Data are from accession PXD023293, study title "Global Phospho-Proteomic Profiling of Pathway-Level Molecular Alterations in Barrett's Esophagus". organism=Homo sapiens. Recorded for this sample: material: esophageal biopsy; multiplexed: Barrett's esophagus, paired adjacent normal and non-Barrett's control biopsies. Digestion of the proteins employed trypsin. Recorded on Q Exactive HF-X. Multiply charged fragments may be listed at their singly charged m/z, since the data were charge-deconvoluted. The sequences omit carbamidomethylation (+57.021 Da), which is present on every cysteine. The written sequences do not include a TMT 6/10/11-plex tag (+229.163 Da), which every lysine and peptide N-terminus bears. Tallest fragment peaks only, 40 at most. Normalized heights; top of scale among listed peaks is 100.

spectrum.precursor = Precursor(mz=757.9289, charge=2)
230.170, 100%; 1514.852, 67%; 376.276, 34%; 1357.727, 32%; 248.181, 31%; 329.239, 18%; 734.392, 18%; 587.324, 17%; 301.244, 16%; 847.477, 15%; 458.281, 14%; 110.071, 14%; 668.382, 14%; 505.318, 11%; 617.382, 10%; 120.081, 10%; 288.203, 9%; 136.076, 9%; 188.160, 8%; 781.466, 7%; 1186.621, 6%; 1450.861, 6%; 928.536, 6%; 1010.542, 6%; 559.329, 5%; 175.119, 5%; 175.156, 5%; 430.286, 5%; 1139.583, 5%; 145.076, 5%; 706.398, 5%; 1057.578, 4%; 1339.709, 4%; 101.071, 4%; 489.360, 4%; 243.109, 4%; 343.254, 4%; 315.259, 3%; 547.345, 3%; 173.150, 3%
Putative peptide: VEEFLYEK
Match probability: 0.99
Modified residues: only the fixed ones
Explained intensity: 72%
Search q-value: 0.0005
Protein match: Endophilin-B2 (SH3GLB2, Q9NR46)
Species: Homo sapiens
Neutral mass: 1513.843 Da
Residues whose order the peaks leave open: none
Annotation: cleaved tag at 230.170 | precursor at 1514.852 | y1 at 376.276 | b1 at 329.239 | b4 at 734.392 | b3 at 587.324 | a1 at 301.244 | b5 at 847.477 | b2 at 458.281 | y3 at 668.382 | y2 at 505.318 | immonium F at 120.081 | immonium Y at 136.076 | y4 at 781.466 | y7 at 1186.621 | y5 at 928.536 | b6 at 1010.542 | a3 at 559.329 | a2 at 430.286 | b7 at 1139.583 | a4 at 706.398 | y6 at 1057.578